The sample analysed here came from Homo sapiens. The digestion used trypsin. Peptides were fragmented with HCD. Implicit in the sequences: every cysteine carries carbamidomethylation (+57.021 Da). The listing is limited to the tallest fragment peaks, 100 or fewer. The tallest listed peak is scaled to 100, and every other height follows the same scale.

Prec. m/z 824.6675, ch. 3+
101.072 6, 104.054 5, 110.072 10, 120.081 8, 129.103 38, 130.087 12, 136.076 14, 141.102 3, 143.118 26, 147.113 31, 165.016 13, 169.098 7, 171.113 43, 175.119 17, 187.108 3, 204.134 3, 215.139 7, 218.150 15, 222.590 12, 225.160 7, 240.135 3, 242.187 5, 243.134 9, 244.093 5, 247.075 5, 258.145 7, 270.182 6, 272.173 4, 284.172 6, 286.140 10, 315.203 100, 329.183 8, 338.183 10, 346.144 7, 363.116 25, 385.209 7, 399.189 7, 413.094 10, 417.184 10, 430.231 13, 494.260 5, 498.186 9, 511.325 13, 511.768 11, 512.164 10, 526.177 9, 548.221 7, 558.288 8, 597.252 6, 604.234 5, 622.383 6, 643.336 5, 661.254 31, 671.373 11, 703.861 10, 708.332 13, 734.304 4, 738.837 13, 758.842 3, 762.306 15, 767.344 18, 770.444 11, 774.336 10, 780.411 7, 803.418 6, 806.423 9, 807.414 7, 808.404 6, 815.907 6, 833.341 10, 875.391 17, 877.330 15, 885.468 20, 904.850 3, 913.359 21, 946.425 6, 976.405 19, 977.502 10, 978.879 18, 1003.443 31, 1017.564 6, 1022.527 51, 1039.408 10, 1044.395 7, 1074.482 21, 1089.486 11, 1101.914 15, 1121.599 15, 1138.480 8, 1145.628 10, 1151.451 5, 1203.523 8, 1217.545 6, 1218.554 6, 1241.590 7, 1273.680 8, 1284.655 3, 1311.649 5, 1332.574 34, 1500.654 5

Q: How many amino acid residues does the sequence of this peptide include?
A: Residue count: 22.

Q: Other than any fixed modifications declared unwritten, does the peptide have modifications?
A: Nope.

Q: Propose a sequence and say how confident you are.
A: VAVDMMCSSCQEAGATIGCCHK
Estimated confidence: confident

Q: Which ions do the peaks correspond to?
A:
m/z 101.072: imm. Q
m/z 104.054: imm. M
m/z 110.072: imm. H
m/z 129.103: y1-H2O
m/z 130.087: y1-NH3
m/z 143.118: a2
m/z 147.113: y1
m/z 171.113: b2
m/z 242.187: a3
m/z 270.182: b3
m/z 284.172: y2
m/z 286.140: int. AVD
m/z 346.144: int. VDM
m/z 385.209: b4
m/z 417.184: int. AVDM
m/z 604.234: y4
m/z 661.254: y5
m/z 774.336: y6
m/z 833.341: y15 2+
m/z 875.391: y7
m/z 904.850: y16-NH3 2+
m/z 913.359: y16 2+
m/z 946.425: y8
m/z 978.879: y17 2+
m/z 1003.443: y9
m/z 1044.395: y18 2+
m/z 1074.482: y10
m/z 1101.914: y19 2+
m/z 1151.451: y20 2+
m/z 1203.523: y11

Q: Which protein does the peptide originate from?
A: Retinoic acid-induced protein 1 (RAI1, Q7Z5J4), residues 1851 to 1872.

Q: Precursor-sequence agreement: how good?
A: Computed m/z 824.6683, giving -0.9 ppm error.

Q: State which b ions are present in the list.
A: b2, b3 and b4.

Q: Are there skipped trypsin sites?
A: Missed sites: 0.